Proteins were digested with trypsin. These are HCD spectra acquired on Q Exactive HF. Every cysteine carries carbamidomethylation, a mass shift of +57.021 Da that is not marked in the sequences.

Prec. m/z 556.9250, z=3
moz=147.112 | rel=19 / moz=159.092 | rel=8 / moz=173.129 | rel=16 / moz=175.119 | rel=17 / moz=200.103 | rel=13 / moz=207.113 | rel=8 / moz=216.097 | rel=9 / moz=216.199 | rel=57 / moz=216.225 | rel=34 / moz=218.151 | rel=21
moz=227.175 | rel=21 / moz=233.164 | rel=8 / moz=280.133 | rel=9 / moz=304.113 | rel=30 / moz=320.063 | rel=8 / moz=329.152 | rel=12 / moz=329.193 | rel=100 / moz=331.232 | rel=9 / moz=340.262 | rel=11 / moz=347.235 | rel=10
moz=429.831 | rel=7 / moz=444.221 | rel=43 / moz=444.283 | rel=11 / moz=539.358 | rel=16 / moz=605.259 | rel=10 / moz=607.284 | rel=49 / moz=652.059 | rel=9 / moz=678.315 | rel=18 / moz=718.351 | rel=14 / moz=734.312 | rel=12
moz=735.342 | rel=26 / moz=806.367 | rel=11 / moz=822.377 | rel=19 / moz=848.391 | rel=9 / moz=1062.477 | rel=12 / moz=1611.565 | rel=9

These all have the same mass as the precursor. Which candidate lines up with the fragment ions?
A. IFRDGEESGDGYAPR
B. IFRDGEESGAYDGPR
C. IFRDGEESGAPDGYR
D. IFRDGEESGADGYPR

IFRDGEESGAYDGPR, labeled B.

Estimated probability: 0.99
What each peak is: 175.119 (y1) | 329.193 (y3) | 444.221 (y4) | 607.284 (y5) | 678.315 (y6) | 735.342 (y7) | 822.377 (y8) | 718.351 (b6) | 1062.477 (b10) | 233.164 (a2) | 216.097 (internal-SGA)